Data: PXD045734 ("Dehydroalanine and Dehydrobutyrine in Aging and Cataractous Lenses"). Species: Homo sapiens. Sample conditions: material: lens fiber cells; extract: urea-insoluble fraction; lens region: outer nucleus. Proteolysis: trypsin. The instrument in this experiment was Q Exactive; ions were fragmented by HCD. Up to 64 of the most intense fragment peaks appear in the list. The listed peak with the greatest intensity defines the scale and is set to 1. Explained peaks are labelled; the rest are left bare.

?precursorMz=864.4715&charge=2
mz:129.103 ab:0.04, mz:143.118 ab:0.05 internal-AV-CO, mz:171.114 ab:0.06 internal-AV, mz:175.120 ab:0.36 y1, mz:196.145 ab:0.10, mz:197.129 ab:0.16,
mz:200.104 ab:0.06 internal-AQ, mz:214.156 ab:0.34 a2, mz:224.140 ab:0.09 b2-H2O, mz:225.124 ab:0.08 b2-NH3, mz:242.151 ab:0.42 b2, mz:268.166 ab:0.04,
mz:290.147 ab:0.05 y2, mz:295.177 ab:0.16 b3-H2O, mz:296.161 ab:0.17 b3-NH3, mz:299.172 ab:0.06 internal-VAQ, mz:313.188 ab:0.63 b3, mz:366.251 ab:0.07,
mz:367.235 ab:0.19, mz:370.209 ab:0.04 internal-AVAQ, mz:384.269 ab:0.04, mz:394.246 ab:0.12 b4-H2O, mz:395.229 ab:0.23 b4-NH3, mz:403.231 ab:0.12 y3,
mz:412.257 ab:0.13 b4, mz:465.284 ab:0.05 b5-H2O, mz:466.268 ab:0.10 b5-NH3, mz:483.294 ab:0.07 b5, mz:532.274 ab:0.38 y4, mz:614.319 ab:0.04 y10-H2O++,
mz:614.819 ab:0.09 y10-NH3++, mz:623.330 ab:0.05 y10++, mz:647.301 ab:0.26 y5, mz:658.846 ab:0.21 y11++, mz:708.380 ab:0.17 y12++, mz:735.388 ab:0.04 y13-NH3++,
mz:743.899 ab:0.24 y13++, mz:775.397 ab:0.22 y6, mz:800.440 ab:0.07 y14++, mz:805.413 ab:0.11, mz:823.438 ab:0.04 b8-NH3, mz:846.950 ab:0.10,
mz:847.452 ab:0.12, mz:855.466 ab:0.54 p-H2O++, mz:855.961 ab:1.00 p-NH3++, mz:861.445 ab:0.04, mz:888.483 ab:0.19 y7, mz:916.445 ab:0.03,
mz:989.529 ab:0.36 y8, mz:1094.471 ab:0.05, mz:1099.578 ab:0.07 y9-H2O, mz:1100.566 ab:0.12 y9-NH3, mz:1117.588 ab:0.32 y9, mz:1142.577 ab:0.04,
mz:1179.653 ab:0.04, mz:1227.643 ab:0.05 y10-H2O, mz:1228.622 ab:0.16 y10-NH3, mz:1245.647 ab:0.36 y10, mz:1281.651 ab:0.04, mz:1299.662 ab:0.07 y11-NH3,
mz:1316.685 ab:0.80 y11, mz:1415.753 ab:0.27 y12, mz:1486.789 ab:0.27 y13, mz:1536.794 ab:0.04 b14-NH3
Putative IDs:
  QLAVAQQTLKN[Deamidated]ELDR	almost certain
Calculated mass: 1726.9214 Da | Error: +4.1 ppm | Matched intensity: 89% | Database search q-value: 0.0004 | From protein: Filensin (BFSP1, Q12934) | Taxon: Homo sapiens | Precursor neutral mass: 1726.928 Da | Order taken from the database: none